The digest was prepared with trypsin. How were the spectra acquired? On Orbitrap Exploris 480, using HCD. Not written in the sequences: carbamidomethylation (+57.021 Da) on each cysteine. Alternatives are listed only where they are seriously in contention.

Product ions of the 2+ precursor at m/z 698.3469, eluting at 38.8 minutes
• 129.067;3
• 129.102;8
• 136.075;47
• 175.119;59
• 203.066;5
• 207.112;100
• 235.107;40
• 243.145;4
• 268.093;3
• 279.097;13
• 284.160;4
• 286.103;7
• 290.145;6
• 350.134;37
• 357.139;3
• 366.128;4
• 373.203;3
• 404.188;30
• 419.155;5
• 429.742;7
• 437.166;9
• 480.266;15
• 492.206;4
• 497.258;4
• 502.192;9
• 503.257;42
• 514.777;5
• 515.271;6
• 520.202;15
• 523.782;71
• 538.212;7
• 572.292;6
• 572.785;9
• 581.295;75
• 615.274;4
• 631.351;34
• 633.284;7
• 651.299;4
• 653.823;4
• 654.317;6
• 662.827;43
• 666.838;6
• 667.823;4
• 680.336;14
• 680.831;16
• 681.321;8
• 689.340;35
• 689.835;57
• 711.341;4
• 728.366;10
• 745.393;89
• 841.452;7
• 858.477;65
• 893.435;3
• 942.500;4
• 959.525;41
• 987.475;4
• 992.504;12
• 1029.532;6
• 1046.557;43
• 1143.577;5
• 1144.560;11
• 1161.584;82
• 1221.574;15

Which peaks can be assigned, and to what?
mz,ion
175.12,y_1 +R
290.15,y_2 +D
404.19,y_3 +N
503.26,y_4 +V
631.35,y_5 +K
745.39,y_6 +N
373.20,y_6 2+
858.48,y_7 +L
429.74,y_7 2+
959.53,y_8 +T
480.27,y_8 2+
1046.56,y_9 +S
523.78,y_9 2+
1161.58,y_10 +D
581.30,y_10 2+
662.83,y_11 2+ +Y
235.11,b_2 +AY
350.13,b_3 +D
437.17,b_4 +S
538.21,b_5 +T
651.30,b_6 +L
893.44,b_8 +NK
992.50,b_9 +V
1221.57,b_11 +ND
728.37,y_6-NH3
841.45,y_7-NH3
942.50,y_8-NH3
1029.53,y_9-NH3
514.78,y_9-H2O 2+
515.27,y_9-NH3 2+
1143.58,y_10-H2O
1144.56,y_10-NH3
572.29,y_10-H2O 2+
572.79,y_10-NH3 2+
653.82,y_11-H2O 2+
654.32,y_11-NH3 2+
419.16,b_4-H2O
520.20,b_5-H2O
633.28,b_6-H2O
207.11,a_2
689.34,p-H2O 2+
689.84,p-NH3 2+
203.07,internal DS
243.15,internal NK
279.10,internal YD
366.13,internal YDS
136.08,immonium Y

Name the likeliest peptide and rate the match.
AYDSTLNKVNDR (99%)

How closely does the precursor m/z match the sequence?
The m/z should be 698.3468 in theory, so the error is +0.2 ppm.

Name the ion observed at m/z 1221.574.
m/z 1221.574 is b_11: the first 11 residues (AYDSTLNKVND), charge 1+.

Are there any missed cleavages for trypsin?
Missed cleavages: 1; C-terminal to K8.

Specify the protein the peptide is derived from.
Small ribosomal subunit protein bS1 (DW712_15635, A0A414L768, Bacteroides intestinalis), residues 35 to 46; it is shared, with other genes numbering 1.